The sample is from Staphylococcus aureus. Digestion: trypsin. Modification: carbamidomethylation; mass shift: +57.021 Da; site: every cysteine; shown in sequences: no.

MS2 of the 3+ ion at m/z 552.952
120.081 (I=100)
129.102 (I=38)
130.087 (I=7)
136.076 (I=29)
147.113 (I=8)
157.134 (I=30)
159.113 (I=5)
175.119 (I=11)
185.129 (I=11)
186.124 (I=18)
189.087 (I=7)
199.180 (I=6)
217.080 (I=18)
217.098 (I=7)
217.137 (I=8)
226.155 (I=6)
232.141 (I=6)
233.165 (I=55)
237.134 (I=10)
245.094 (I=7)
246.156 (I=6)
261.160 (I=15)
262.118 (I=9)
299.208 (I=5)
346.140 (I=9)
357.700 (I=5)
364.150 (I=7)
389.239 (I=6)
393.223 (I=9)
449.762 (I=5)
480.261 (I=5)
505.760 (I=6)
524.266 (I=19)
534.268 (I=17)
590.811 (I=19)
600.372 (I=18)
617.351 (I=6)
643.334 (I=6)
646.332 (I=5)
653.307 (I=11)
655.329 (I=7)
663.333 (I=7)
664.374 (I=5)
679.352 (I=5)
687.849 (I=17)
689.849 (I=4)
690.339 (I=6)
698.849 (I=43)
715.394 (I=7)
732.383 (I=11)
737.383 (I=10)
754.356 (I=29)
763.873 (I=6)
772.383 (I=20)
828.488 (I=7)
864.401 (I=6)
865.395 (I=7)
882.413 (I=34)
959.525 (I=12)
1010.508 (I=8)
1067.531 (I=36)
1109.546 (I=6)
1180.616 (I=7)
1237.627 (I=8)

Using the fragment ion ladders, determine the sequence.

Charge 3+ and m/z 552.952 put the neutral mass of the precursor at 1655.834 Da.

y ladder (C-terminus first), start = water + proton (19.018):
y1 175.119: +156.101 = R
y2 246.156: +71.037 = A
y3 393.223: +147.067 = F
y4 524.266: +131.043 = M
y5 653.307: +129.041 = E
y6 754.356: +101.049 = T
y7 882.413: +128.057 = Q
y8 1010.508: +128.095 = K
y9 1067.531: +57.023 = G
y10 1180.616: +113.085 = L/I
Last y ion to whole peptide (MH+): 476.23 = a gap of unknown composition

Sequence with mass gaps: (476.23 Da)LGKQTEMFAR. Each L may be isoleucine.

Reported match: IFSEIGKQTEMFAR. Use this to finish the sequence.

Gap 476.23 -> IFSE (476.227)
Calculated mass 1655.834 Da; observed 1655.834 Da.

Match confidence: high
Peak assignments: 120.08 -> imm F, 233.17 -> a(2), 698.85 -> y(12)(2+), 1067.53 -> y(9), 882.41 -> y(7), 754.36 -> y(6), 772.38 -> y(13)(2+), 524.27 -> y(4), 590.81 -> y(10)(2+), 186.12 -> internal GK, 217.08 -> internal SE, 534.27 -> y(9)(2+), 261.16 -> b(2), 653.31 -> y(5), 175.12 -> y(1), 346.14 -> internal FSE-H2O, 393.22 -> y(3), 1010.51 -> y(8), 1180.62 -> y(10), 655.33 -> y(11)(2+), 364.15 -> internal FSE, 189.09 -> internal SE-CO, 865.40 -> y(7)-NH3, 505.76 -> y(8)(2+), 690.34 -> y(12)-NH3(2+), 763.87 -> y(13)-NH3(2+), 246.16 -> y(2), 864.40 -> y(7)-H2O, 646.33 -> y(11)-H2O(2+), 299.21 -> internal IGK, 689.85 -> y(12)-H2O(2+)